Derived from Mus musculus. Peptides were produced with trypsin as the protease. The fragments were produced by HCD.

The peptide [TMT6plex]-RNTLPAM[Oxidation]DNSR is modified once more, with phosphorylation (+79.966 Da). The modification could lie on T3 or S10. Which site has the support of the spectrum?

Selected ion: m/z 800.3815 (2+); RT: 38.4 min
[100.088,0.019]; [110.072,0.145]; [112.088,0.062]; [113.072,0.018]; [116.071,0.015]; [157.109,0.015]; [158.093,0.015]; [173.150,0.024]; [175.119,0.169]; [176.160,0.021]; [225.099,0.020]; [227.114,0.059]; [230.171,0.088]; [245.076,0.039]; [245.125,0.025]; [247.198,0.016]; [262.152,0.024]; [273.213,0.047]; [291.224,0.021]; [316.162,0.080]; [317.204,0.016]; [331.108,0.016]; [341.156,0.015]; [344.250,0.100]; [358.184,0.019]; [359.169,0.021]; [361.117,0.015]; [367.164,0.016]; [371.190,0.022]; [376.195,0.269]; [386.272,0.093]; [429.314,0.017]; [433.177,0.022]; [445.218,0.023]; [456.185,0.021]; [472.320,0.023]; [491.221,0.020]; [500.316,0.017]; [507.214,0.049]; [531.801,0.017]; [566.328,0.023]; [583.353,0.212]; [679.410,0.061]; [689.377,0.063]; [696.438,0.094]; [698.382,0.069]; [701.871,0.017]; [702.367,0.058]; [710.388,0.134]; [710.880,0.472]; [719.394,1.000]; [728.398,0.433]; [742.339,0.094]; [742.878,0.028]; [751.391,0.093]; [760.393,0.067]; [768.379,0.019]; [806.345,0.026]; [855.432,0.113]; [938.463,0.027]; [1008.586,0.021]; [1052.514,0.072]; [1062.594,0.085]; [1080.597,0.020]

The residue carrying it is T3: [TMT6plex]-RNT[Phospho]LPAM[Oxidation]DNSR. Supporting ion data: y2 at 262.152, y3 at 376.195 and y7 at 806.345. Fit: T3, not S10.

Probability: 0.99
Labelled peaks: 175.119 = y1 | 262.152 = y2 | 376.195 = y3 | 491.221 = y4 | 806.345 = y7 | 386.272 = b1 | 500.316 = b2 | 157.109 = y1-H2O | 158.093 = y1-NH3 | 245.125 = y2-NH3 | 358.184 = y3-H2O | 359.169 = y3-NH3 | 855.432 = y8-CH4SO | 583.353 = b3-H3PO4 | 696.438 = b4-H3PO4 | 472.320 = a2 | 751.391 = p-H3PO4++ | 768.379 = p-CH4SO++ | 112.088 = imm R-NH3 | 230.171 = cleaved tag